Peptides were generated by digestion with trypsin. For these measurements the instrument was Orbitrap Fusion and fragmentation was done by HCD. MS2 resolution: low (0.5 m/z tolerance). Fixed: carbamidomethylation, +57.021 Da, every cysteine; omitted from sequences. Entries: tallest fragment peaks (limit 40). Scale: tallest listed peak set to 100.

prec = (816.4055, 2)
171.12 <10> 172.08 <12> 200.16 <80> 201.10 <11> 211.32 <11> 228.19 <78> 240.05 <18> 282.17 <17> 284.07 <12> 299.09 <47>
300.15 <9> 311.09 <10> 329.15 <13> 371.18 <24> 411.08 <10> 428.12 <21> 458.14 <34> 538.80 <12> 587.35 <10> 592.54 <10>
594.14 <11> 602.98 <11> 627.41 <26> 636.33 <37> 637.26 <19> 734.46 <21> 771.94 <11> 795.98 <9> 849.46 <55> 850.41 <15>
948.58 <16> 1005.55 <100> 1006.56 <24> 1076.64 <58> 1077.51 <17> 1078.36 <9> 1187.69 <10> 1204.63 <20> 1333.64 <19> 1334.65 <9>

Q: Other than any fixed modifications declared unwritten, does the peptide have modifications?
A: The answer is no.

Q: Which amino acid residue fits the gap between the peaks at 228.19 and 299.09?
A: Between the peaks lies a gap of 70.90, matching alanine (A), for which the residue mass is 71.04.

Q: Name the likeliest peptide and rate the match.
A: NLAEQAGVDFESPVR
Match probability: 0.99

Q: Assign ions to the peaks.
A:
200.16	a2
211.32	b2-NH3
228.19	b2
282.17	b3-NH3
299.09	b3
371.18	y3
411.08	b4-NH3
428.12	b4
458.14	y4
538.80	y10++
587.35	y5
602.98	y11++
627.41	b6
734.46	y6
849.46	y7
850.41	y7 isotope
948.58	y8
1005.55	y9
1006.56	y9 isotope
1076.64	y10
1077.51	y10 isotope
1187.69	y11-NH3
1204.63	y11
1333.64	y12
1334.65	y12 isotope

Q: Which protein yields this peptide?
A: Pseudouridine synthase (KEC54_21785, A0AAX3WC06), residues 256 to 270.